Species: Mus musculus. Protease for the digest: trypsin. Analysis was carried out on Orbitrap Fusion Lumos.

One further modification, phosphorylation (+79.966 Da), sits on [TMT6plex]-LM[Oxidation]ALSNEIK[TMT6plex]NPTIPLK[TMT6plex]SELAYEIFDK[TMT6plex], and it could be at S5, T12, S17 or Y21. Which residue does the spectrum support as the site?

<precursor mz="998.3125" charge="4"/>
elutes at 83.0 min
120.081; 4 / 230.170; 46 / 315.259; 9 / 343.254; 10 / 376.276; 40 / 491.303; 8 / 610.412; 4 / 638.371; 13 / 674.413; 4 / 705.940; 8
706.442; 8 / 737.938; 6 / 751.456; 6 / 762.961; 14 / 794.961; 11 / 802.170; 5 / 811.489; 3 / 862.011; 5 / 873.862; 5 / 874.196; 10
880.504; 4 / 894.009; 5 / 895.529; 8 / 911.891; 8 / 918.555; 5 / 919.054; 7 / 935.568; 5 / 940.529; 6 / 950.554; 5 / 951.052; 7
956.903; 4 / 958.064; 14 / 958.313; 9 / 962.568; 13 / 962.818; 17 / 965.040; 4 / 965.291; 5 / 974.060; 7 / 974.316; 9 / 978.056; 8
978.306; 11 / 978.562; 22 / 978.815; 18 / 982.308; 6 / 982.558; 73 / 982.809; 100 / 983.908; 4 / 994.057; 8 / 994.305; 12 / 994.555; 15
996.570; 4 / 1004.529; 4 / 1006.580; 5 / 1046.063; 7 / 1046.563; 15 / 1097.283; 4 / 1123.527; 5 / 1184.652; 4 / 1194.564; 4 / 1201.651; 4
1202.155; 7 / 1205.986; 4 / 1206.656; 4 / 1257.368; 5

The site is Y21, that is, [TMT6plex]-LM[Oxidation]ALSNEIK[TMT6plex]NPTIPLK[TMT6plex]SELAY[Phospho]EIFDK[TMT6plex]. The site that agrees with y6 at 1123.527 and y7 at 1194.564 is Y21 and not S17. Agreement with b13^2 at 950.554, y13^2 at 1046.063 and y6 at 1123.527 is found for Y21 but not for T12. The site that agrees with b9^2 at 737.938, b10^2 at 794.961 and y13^2 at 1046.063 is Y21 and not S5.

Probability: 0.99
Identified fragments:
| m/z | ion |
|---|---|
| 120.081 | F immonium |
| 230.170 | intact tag |
| 315.259 | a1 |
| 343.254 | b1 |
| 376.276 | y1 |
| 491.303 | y2 |
| 610.412 | b4-64 |
| 638.371 | y3 |
| 674.413 | b4 |
| 737.938 | b9^2 |
| 751.456 | y4 |
| 794.961 | b10^2 |
| 811.489 | b6-64 |
| 880.504 | y5 |
| 894.009 | b12^2 |
| 940.529 | b7-64 |
| 950.554 | b13^2 |
| 951.052 | b13^2 iso1 |
| 982.308 | precursor-64^4 |
| 994.057 | precursor-17^4 |
| 994.305 | precursor-17^4 iso1 |
| 994.555 | precursor-17^4 iso2 |
| 1004.529 | b7 |
| 1046.063 | y13^2 |
| 1046.563 | y13^2 iso1 |
| 1123.527 | y6 |
| 1194.564 | y7 |
| 1201.651 | y16^2 |
| 1202.155 | y16^2 iso1 |